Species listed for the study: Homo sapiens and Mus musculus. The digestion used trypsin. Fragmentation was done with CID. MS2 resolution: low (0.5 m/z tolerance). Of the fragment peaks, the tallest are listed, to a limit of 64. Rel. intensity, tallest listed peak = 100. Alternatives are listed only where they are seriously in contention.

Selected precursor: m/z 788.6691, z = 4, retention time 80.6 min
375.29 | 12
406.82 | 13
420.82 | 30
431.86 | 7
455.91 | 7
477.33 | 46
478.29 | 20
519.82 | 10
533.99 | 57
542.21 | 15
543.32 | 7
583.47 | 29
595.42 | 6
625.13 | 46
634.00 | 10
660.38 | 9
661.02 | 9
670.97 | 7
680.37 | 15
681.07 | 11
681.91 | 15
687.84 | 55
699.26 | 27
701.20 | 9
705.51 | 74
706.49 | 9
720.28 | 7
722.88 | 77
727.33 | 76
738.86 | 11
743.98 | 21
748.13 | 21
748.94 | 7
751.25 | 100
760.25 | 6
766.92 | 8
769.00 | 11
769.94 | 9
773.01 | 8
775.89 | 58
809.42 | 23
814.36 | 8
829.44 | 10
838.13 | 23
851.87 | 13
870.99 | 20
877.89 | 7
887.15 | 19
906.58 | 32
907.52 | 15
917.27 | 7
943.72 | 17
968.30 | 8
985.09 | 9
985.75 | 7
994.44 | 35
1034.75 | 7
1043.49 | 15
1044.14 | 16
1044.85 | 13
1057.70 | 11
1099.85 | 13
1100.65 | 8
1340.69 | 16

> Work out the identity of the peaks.
y5 = 542.21 | y8 = 809.42 | y9^2 = 455.91 | y10 = 1057.70 | y13 = 1340.69 | y13^2 = 670.97 | y16^2 = 851.87 | y17^2 = 887.15 | y18^2 = 943.72 | y19^2 = 994.44 | y20^2 = 1043.49 | b4 = 680.37 | b5^2 = 420.82 | b6^2 = 477.33 | b7^2 = 533.99 | b8^2 = 583.47 | b9^2 = 634.00 | b14^2 = 906.58 | b16^3 = 661.02 | b17^3 = 699.26 | b20^3 = 814.36 | y17-H2O^2 = 877.89 | y19-H2O^2 = 985.09 | y20-H2O^2 = 1034.75 | b13^2 or b21^3 = 838.13

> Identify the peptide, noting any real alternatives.
[TMT6plex]-LLSHC[Carbamidomethyl]LLVTLASHHPADFTPAVHASLD, probability 0.99

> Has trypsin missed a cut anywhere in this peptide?
Count: 0.

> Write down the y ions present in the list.
y5, y8, y9, y10, y13, y16, y17, y18, y19 and y20.

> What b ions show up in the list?
b4, b5, b6, b7, b8, b9, b14, b16, b17 and b20.

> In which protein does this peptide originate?
Hemoglobin subunit alpha (Hba, P01942, Mus musculus), residues 101 to 127; it is shared, with other genes numbering 5.